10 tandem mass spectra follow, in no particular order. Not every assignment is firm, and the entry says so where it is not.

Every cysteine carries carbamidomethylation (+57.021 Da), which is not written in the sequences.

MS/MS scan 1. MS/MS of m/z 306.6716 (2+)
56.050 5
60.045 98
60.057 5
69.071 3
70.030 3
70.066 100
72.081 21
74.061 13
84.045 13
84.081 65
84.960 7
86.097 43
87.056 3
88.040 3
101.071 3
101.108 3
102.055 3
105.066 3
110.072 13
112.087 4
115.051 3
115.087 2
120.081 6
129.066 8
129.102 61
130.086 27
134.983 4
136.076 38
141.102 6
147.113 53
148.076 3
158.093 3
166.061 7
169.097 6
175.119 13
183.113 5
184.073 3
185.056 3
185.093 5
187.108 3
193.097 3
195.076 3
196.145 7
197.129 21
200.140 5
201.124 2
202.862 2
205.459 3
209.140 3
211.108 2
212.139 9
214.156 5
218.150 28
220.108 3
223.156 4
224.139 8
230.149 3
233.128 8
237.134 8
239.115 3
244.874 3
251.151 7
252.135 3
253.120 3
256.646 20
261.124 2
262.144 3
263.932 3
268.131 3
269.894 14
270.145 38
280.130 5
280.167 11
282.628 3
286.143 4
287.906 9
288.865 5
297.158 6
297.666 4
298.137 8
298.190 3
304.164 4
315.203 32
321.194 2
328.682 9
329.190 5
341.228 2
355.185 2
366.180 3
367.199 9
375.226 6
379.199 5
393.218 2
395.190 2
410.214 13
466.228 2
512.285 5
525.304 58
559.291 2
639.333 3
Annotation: none made
Candidate sequences: no reliable match

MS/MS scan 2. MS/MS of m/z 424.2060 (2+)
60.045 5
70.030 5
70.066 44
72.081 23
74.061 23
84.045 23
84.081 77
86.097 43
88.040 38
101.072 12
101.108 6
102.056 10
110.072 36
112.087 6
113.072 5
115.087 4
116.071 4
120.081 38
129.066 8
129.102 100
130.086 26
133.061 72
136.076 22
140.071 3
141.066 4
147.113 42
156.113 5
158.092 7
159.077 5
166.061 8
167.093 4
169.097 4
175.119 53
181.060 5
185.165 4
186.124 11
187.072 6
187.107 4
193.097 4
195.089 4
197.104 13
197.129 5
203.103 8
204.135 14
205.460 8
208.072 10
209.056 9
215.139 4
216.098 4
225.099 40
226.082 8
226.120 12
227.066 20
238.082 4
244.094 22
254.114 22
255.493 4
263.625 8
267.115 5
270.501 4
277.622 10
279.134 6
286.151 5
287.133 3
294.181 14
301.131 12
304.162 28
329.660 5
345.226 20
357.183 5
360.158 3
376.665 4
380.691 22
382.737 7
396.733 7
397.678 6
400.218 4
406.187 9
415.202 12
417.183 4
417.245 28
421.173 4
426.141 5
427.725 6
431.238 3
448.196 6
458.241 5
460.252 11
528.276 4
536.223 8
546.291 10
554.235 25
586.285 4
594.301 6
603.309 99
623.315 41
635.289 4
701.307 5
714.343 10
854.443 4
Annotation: [(603.309, "y5"), (175.119, "y1"), (86.097, "imm L/I"), (88.040, "a1"), (417.245, "y3"), (304.162, "y2"), (84.045, "imm E-H2O"), (244.094, "b2"), (227.066, "b2-NH3"), (101.072, "imm Q"), (714.343, "y6-NH3"), (102.056, "imm E"), (546.291, "y4"), (226.082, "b2-H2O"), (158.092, "y1-NH3"), (112.087, "imm R-NH3"), (357.183, "y6-H2O²⁺"), (286.151, "y2-H2O"), (216.098, "a2"), (528.276, "y4-H2O"), (586.285, "y5-NH3"), (400.218, "y3-NH3"), (287.133, "y2-NH3")]
Candidate sequences:
1. DQGELER isolated at M+1 | 90%
Modified residues: none
Order not shown by the fragments: D1-Q2

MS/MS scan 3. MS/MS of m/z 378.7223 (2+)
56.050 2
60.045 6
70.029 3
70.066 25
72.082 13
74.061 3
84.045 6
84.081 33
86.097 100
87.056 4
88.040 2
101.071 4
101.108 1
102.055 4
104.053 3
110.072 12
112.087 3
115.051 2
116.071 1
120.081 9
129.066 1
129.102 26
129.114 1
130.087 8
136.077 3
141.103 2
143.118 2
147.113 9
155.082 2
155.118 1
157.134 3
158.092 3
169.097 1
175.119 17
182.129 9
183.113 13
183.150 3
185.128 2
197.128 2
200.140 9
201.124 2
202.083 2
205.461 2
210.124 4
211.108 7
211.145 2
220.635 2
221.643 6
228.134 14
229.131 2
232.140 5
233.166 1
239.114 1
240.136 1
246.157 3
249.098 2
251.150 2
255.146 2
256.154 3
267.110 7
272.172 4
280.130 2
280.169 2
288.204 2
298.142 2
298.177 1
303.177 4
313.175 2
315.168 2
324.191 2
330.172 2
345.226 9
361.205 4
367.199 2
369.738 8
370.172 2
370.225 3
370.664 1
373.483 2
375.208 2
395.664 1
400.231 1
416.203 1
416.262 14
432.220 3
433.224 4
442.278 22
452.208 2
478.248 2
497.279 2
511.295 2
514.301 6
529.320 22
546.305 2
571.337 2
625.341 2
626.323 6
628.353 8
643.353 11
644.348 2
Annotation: [(86.097, "imm L/I"), (70.066, "imm P"), (442.278, "y4"), (175.119, "y1"), (228.134, "b2"), (643.353, "y6"), (345.226, "y3"), (200.140, "a2"), (211.108, "b2-NH3"), (221.643, "y4²⁺"), (60.045, "imm S"), (626.323, "y6-NH3"), (232.140, "y2"), (87.056, "imm N"), (210.124, "b2-H2O"), (256.154, "y5-H2O²⁺"), (112.087, "imm R-NH3"), (183.150, "PI-CO internal"), (158.092, "y1-NH3"), (313.175, "y6-H2O²⁺"), (625.341, "y6-H2O"), (315.168, "b3"), (511.295, "y5-H2O"), (211.145, "PI internal"), (202.083, "NS internal"), (298.142, "b3-NH3"), (129.114, "imm R"), (298.177, "SPI internal")]
Candidate sequences:
1. LNSPIGR | 85%
2. anything else | 15%
Modified residues: none
Order not shown by the fragments: none

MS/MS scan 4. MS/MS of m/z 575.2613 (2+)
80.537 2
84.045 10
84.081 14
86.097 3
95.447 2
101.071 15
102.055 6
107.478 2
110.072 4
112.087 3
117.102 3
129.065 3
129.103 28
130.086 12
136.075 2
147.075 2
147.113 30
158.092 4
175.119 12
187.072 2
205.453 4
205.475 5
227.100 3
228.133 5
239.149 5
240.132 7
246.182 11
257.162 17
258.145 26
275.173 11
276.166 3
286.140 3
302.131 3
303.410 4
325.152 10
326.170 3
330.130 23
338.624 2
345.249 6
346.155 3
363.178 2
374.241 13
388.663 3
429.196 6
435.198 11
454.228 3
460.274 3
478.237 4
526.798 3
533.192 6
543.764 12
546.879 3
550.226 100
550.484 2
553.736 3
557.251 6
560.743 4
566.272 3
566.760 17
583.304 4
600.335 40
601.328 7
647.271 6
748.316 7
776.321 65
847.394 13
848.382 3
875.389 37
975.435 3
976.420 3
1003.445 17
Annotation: none made
Candidate sequences: no peptide assigned

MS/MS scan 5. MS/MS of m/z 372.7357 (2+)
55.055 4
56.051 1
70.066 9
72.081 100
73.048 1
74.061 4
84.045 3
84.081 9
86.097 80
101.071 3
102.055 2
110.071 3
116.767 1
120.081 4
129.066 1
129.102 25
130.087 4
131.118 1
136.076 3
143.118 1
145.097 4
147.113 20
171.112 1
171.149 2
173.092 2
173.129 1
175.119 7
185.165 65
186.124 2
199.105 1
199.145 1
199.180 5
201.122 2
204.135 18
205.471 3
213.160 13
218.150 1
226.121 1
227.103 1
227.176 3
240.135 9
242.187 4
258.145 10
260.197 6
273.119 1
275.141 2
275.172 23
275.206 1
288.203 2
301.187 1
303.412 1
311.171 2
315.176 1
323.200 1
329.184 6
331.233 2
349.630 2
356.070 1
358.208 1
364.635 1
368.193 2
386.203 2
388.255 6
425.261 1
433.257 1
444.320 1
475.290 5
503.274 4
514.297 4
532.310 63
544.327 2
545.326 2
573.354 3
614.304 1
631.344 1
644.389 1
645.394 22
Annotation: [(72.081, "imm V"), (86.097, "imm L/I"), (185.165, "a2"), (532.310, "y6"), (129.102, "y1-H2O"), (275.172, "y3"), (645.394, "y7"), (147.113, "y1"), (204.135, "y2"), (213.160, "b2"), (258.145, "y3-NH3"), (84.081, "imm K-NH3"), (329.184, "GSIA internal"), (388.255, "y4"), (475.290, "y5"), (130.087, "y1-NH3"), (242.187, "a3"), (514.297, "y6-H2O"), (101.071, "AG-CO internal"), (186.124, "y2-H2O"), (201.122, "SI internal"), (129.066, "AG internal"), (323.200, "y7²⁺"), (171.112, "LG internal"), (173.129, "SI-CO internal"), (143.118, "LG-CO internal")]
Candidate sequences:
1. VLGSIAGK | 98%
Modified residues: none
Order not shown by the fragments: none

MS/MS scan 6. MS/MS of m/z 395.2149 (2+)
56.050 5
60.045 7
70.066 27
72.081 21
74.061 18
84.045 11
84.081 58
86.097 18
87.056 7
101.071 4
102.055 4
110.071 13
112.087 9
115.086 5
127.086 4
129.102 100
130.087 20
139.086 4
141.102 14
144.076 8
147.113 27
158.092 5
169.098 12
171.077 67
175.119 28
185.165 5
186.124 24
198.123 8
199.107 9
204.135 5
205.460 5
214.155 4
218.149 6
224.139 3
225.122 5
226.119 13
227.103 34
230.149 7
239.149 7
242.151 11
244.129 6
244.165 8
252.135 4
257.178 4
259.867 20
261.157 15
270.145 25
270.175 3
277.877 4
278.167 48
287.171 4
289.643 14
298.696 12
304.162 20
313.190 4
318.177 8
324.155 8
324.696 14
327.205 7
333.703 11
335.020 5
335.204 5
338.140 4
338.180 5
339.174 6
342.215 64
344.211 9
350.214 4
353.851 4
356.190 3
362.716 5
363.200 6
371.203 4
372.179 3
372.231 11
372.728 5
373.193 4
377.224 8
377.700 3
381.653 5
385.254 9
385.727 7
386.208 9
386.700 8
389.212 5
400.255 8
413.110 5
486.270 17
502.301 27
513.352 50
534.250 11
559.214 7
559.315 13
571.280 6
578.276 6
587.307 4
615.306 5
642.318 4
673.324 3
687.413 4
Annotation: none made
Candidate sequences: unidentified

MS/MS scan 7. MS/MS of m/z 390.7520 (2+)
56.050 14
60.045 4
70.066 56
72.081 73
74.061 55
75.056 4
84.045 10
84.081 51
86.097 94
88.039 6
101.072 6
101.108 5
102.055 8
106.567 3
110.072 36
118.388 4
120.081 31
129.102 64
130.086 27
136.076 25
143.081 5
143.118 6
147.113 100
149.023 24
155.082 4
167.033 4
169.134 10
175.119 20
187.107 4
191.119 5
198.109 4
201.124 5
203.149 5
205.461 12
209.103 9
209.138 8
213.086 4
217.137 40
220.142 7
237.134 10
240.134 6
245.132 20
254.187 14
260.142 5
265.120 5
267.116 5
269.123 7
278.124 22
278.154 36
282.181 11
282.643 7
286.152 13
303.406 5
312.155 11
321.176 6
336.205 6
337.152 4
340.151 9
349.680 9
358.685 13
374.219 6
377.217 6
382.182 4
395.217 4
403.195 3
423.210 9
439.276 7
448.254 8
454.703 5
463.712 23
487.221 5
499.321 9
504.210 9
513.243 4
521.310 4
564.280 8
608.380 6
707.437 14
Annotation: none made
Candidate sequences: unidentified

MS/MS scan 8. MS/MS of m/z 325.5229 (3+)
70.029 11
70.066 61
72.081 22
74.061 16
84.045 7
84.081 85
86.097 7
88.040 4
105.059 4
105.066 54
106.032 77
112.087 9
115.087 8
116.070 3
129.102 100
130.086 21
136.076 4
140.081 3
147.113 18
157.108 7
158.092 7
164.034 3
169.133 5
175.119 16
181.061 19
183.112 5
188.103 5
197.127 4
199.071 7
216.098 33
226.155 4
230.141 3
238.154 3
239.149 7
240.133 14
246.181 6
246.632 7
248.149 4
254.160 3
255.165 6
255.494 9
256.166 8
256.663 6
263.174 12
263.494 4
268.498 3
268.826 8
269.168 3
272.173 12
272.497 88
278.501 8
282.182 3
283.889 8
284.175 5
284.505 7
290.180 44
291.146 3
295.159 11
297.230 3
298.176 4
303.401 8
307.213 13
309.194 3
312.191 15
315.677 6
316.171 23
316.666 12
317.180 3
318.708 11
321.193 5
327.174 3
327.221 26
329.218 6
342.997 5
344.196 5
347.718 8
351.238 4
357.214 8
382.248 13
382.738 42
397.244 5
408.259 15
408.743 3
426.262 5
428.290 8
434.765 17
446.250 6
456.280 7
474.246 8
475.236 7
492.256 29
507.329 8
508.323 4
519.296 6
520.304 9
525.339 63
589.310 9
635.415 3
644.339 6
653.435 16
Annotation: none made
Candidate sequences: no confident match

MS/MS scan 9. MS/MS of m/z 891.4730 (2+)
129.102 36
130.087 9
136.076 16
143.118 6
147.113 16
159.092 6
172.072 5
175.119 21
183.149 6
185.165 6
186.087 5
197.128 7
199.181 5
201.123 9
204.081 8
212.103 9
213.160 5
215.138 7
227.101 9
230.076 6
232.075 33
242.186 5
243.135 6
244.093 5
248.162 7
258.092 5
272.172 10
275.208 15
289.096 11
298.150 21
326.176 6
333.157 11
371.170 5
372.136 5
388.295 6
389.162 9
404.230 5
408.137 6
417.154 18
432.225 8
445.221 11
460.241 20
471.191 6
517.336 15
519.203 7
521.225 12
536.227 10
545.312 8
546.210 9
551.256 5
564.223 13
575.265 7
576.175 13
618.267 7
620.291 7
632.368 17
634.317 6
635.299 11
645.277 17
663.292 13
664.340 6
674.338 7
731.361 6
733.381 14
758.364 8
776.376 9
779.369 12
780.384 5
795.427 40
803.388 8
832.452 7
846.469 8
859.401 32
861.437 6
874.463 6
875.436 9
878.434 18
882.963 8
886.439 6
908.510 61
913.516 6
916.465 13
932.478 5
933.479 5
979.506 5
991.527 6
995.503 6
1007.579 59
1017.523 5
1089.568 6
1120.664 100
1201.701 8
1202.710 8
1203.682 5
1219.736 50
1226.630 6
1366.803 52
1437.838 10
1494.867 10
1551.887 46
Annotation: none made
Candidate sequences: unknown

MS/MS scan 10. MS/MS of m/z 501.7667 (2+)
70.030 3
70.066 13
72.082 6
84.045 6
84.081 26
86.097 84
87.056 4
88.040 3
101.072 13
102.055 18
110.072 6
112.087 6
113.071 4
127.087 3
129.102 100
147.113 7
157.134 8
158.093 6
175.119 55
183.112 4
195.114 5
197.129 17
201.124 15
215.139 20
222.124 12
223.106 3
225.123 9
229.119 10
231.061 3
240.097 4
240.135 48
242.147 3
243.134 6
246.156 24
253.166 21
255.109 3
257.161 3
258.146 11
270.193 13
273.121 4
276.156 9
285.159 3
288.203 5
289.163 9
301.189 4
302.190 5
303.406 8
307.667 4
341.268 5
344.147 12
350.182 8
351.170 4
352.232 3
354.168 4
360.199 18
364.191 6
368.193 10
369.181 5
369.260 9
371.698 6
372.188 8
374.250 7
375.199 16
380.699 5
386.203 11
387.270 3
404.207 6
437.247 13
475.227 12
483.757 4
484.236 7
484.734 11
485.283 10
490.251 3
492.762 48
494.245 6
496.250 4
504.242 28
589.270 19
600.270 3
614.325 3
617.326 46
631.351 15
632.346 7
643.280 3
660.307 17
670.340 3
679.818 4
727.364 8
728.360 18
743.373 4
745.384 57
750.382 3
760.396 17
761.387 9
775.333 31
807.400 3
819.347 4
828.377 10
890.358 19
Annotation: [(86.097, "imm L/I"), (745.384, "y6"), (175.119, "y1"), (492.762, "p-H2O²⁺"), (240.135, "b2-H2O"), (617.326, "y5"), (504.242, "y4"), (84.081, "imm K-NH3"), (246.156, "y2"), (215.139, "LE-CO internal"), (102.055, "a1"), (728.360, "y6-NH3"), (375.199, "y3"), (101.072, "imm Q"), (437.247, "y7²⁺"), (258.146, "b2"), (386.203, "b3"), (368.193, "b3-H2O"), (225.123, "LE-H2O internal"), (112.087, "imm R-NH3"), (243.134, "LE internal"), (364.191, "y6-H2O²⁺"), (84.045, "imm E-H2O"), (158.093, "y1-NH3"), (369.181, "b3-NH3"), (257.161, "KQ internal")]
Candidate sequences:
1. EKQLEEAR | 98%
Modified residues: none
Order not shown by the fragments: none

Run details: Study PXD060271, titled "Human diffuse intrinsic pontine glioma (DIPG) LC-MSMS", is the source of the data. Organism: Homo sapiens. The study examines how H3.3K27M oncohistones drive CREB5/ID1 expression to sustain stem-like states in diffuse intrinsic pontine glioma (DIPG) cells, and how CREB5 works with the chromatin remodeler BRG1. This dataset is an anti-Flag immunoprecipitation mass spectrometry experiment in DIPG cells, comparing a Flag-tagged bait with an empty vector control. The digesting enzyme was trypsin. MS instrument: Q Exactive HF | fragmentation: HCD.